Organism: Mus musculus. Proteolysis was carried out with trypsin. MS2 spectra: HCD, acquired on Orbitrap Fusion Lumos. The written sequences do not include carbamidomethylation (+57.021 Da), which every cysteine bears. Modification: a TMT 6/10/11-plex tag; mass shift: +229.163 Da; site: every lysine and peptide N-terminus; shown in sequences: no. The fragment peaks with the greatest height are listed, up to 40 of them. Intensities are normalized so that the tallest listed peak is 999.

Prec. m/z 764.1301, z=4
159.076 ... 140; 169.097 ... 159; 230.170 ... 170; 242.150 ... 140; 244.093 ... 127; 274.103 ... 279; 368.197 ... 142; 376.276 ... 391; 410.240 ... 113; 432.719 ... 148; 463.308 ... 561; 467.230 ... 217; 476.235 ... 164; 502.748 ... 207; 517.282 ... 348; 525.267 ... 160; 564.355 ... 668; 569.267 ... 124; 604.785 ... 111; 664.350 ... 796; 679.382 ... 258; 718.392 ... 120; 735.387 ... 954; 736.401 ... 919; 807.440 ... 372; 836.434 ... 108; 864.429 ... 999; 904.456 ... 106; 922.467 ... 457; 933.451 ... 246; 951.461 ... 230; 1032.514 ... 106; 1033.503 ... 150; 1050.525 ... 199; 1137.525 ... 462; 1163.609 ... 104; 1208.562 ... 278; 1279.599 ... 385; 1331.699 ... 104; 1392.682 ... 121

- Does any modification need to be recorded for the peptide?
  No modifications to list.

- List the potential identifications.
  GTEFAESADAALQSDPALQDAGDTSK [0.99]

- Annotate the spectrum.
  864.429: b6, 735.387: b5, 736.401: y5, 664.350: b4, 564.355: y3, 463.308: y2, 1137.525: b9, 922.467: y7, 376.276: y1, 1279.599: b11, 807.440: y6, 517.282: b3, 274.103: int. SAD, 1208.562: b10, 679.382: y4, 933.451: b7-H2O, 951.461: b7, 1050.525: y8, 230.170: tag ion, 525.267: int. PALQD, 169.097: int. PA, 1033.503: y8-NH3, 242.150: int. LQ, 159.076: int. SA, 244.093: int. QD, 1392.682: b12, 718.392: y5-H2O, 410.240: int. PALQ, 836.434: a6, 904.456: y7-H2O, 1032.514: y8-H2O, 1163.609: y9, 1331.699: y11

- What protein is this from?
  Glycophorin-C (Gypc, Q78HU7), residues 65 to 90.